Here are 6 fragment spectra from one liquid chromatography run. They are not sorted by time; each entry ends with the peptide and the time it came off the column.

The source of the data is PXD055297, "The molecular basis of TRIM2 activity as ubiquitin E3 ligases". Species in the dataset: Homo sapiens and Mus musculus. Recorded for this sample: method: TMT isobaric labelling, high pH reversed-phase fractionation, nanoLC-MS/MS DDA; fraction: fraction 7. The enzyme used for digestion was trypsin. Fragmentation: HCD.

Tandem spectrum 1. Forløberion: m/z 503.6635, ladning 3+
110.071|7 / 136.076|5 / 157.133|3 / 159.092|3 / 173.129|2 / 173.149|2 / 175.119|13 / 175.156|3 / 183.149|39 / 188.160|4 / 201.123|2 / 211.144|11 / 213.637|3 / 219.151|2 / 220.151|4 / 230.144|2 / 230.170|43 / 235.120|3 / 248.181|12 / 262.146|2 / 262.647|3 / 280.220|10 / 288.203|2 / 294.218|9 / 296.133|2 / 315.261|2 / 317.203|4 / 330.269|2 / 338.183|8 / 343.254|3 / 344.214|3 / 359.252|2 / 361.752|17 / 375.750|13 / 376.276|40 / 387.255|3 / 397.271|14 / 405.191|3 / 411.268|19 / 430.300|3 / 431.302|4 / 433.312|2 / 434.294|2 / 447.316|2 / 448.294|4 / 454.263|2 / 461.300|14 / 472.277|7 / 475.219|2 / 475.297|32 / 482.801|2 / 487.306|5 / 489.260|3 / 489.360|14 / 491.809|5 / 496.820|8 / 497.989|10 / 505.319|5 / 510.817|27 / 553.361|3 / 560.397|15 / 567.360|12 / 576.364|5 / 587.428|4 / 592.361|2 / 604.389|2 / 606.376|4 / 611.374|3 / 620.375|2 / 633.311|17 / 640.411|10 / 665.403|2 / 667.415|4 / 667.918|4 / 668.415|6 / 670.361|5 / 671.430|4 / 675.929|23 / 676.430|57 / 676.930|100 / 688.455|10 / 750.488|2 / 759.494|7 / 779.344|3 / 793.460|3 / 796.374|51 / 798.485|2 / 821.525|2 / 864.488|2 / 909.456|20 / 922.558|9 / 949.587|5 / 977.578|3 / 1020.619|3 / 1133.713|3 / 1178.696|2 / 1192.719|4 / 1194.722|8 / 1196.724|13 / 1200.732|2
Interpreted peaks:
376.28: y1
489.36: y2
560.40: y3
688.46: y4
759.49: y5
922.56: y6
587.43: b1
294.22: b1^2+
750.49: b2
375.75: b2^2+
821.53: b3
411.27: b3^2+
949.59: b4
475.30: b4^2+
1020.62: b5
510.82: b5^2+
1133.71: b6
567.36: b6^2+
359.25: y1-NH3
671.43: y4-NH3
497.99: parent-NH3^3+
136.08: immonium Y
230.17: whole tag
Interpretation: [+229.1629]-K[+229.1629]YAQAIK[+229.1629]
Probability: 99%
Competing matches: -
Recorded at 37.7 min

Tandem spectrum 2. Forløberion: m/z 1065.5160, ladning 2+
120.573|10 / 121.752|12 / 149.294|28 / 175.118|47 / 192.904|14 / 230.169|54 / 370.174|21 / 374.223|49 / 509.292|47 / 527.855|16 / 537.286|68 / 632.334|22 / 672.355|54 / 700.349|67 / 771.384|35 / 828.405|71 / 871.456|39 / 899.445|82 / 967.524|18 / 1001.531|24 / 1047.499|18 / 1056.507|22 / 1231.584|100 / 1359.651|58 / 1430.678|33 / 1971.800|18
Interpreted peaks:
175.12: y1
632.33: y5
1047.50: y9
1231.58: y11
1359.65: y13
1430.68: y14
374.22: b2
537.29: b3
700.35: b4
771.38: b5
828.41: b6
899.45: b7
509.29: a3
672.36: a4
1056.51: parent-H2O^2+
230.17: whole tag
Interpretation: [+229.1629]-GSYYAGAPSGQTELSQER
Probability: 99%
Competing matches: -
Recorded at 40.2 min

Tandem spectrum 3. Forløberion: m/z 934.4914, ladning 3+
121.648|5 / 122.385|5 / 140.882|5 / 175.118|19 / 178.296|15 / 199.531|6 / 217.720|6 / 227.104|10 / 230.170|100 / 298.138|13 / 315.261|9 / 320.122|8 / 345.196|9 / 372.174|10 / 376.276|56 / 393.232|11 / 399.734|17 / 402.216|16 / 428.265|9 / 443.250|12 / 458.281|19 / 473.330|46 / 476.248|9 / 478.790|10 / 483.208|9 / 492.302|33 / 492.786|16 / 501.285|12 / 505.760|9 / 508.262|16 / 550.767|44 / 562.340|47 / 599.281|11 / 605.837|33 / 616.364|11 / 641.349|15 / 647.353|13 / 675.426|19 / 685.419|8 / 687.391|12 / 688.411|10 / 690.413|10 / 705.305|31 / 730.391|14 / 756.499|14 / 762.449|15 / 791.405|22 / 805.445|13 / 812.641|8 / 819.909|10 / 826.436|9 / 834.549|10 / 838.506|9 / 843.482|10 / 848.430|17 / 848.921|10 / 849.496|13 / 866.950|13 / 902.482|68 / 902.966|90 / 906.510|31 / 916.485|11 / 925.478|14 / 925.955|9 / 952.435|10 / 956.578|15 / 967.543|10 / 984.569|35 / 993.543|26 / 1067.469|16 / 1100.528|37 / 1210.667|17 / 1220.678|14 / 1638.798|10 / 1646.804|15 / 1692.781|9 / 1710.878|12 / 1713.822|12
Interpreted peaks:
376.28: y1
562.34: y3
675.43: y4
762.45: y5
849.50: y6
906.51: y7
993.54: y8
1220.68: y11
685.42: b4
428.27: b6^2+
984.57: b7
492.79: b7^2+
1210.67: b9
605.84: b9^2+
641.35: b10^2+
791.41: b13^2+
819.91: b14^2+
848.43: b15^2+
838.51: b6-NH3
967.54: b7-NH3
956.58: a7
298.14: internal AEP
230.17: whole tag
Interpretation: [+229.1629]-REGLVAEPEAQGDGGLSGSSLGEK[+229.1629]
Probability: 99%
Competing matches: -
Recorded at 53.4 min

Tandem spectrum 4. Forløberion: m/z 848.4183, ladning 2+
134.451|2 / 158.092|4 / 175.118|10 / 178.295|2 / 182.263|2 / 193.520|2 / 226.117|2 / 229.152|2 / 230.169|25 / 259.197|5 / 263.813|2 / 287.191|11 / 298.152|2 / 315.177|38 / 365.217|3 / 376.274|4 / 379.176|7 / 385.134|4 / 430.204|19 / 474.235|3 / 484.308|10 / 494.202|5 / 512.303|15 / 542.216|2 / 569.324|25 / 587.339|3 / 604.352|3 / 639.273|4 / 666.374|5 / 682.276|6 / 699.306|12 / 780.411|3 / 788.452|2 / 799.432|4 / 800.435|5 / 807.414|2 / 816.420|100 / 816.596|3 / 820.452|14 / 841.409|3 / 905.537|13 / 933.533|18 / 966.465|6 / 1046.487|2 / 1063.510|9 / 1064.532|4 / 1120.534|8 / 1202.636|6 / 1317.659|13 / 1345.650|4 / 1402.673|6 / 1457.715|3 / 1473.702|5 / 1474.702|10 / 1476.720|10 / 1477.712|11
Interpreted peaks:
175.12: y1
379.18: y3
494.20: y4
287.19: b1
512.30: b3
569.32: b4
666.37: b5
820.45: b7
933.53: b8
1202.64: b11
1317.66: b12
158.09: y1-NH3
315.18: y3-CH4SO
430.20: y4-CH4SO
699.31: y7-CH4SO
966.47: y10-CH4SO
1063.51: y11-CH4SO
1120.53: y12-CH4SO
1345.65: y14-CH4SO
1457.72: b14-CH4SO
259.20: a1
484.31: a3
905.54: a8
816.42: parent-CH4SO^2+
365.22: internal PPGL
385.13: internal PGDD
230.17: whole tag
Interpretation: [+229.1629]-GPQGPPGLPGDDGM[+15.9949]R
Probability: 99%
Competing matches: -
Recorded at 38.7 min

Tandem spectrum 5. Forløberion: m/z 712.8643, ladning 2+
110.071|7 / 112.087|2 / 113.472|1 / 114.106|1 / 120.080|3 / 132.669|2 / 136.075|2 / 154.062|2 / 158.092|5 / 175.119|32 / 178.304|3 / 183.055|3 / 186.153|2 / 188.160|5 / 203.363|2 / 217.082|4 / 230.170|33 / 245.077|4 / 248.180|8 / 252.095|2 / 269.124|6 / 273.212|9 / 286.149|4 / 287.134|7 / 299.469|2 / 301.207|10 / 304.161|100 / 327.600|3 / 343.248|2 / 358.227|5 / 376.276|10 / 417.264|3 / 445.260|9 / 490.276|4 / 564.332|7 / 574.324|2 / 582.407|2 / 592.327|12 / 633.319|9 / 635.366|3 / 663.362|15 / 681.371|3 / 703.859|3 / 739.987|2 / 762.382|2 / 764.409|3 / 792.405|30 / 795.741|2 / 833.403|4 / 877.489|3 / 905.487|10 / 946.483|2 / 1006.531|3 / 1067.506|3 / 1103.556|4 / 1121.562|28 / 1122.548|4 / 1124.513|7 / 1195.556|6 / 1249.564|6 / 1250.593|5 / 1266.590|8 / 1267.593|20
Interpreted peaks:
175.12: y1
304.16: y2
633.32: y5
833.40: y7
1067.51: y9
1124.51: y10
301.21: b1
358.23: b2
445.26: b3
592.33: b4
663.36: b5
792.41: b6
905.49: b7
1006.53: b8
1121.56: b9
1250.59: b10
158.09: y1-NH3
286.15: y2-H2O
287.13: y2-NH3
574.32: b4-H2O
1103.56: b9-H2O
273.21: a1
417.26: a3
564.33: a4
635.37: a5
764.41: a6
877.49: a7
703.86: parent-H2O^2+
217.08: internal TD
245.08: internal DE
112.09: immonium R-NH3
120.08: immonium F
230.17: whole tag
Interpretation: [+229.1629]-AGSFAELTDER
Probability: 99%
Competing matches: -
Recorded at 54.5 min

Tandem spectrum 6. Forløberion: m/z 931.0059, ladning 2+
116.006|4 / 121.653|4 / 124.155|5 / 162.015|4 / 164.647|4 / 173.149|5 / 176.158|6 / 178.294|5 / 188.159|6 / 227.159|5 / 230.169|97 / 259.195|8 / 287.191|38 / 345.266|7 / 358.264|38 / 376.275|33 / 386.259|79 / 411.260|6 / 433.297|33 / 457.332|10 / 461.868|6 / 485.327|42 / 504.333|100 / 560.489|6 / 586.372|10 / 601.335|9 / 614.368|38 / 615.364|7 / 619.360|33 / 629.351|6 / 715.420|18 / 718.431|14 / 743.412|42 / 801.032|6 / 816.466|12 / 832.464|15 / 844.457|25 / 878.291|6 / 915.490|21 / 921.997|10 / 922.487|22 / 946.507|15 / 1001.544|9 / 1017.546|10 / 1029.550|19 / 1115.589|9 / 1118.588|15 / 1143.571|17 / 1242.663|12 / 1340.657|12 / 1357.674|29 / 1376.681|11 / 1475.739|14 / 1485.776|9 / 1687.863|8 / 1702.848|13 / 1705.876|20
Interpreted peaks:
376.28: y1
433.30: y2
504.33: y3
619.36: y4
718.43: y5
832.46: y6
946.51: y7
1017.55: y8
1118.59: y9
1376.68: y11
1475.74: y12
287.19: b1
386.26: b2
485.33: b3
614.37: b4
743.41: b5
844.46: b6
915.49: b7
1029.55: b8
1143.57: b9
1242.66: b10
1357.67: b11
1340.66: b11-NH3
259.20: a1
358.26: a2
457.33: a3
586.37: a4
715.42: a5
816.47: a6
1001.54: a8
1115.59: a9
922.00: parent-H2O^2+
922.49: parent-NH3^2+
230.17: whole tag
Interpretation: [+229.1629]-GVVEETANNVDAGK[+229.1629]
Probability: 99%
Competing matches: -
Recorded at 45.3 min